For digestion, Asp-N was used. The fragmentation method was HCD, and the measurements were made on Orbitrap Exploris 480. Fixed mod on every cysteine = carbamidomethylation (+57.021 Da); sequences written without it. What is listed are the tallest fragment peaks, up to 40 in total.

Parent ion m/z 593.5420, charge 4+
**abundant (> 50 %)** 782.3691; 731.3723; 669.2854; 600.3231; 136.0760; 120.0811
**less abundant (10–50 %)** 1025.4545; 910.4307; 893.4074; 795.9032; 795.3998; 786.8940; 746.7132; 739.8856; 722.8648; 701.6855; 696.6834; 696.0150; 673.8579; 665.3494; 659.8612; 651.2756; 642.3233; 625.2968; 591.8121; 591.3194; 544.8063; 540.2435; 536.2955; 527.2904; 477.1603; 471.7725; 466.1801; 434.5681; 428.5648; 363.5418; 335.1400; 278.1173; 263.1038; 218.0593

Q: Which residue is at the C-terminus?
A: Serine [S].

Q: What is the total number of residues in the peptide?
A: It contains 19 residues.

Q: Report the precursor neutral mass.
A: Mass (neutral) 2370.139 Da, computed as (m/z − 1.00728) × 4.

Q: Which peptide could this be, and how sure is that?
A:
1. DRIKSKVDEQFDQLERDYS: very high

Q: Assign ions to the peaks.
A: {"imm F": 120.0811, "imm Y": 136.0760, "internal FD": 263.1038, "b8++": 471.7725, "b9-H2O++": 527.2904, "b9++": 536.2955, "y4": 540.2435, "b10-H2O++": 591.3194, "b10-NH3++": 591.8121, "b10++": 600.3231, "y5-H2O": 651.2756, "b11-NH3++": 665.3494, "y5": 669.2854, "b11++": 673.8579, "b17+++": 701.6855, "b12-NH3++": 722.8648, "b12++": 731.3723, "y6": 782.3691, "b13-NH3++": 786.8940, "b13++": 795.3998, "b13++ isotope": 795.9032, "y7-NH3": 893.4074, "y7": 910.4307, "y8": 1025.4545}

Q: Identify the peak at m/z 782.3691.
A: m/z 782.3691 is labelled y6, which refers to the last 6 residues (LERDYS), charge 1+.

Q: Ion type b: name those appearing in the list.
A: b8, b9, b10, b11, b12, b13 and b17.

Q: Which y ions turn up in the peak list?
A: y4, y5, y6, y7 and y8.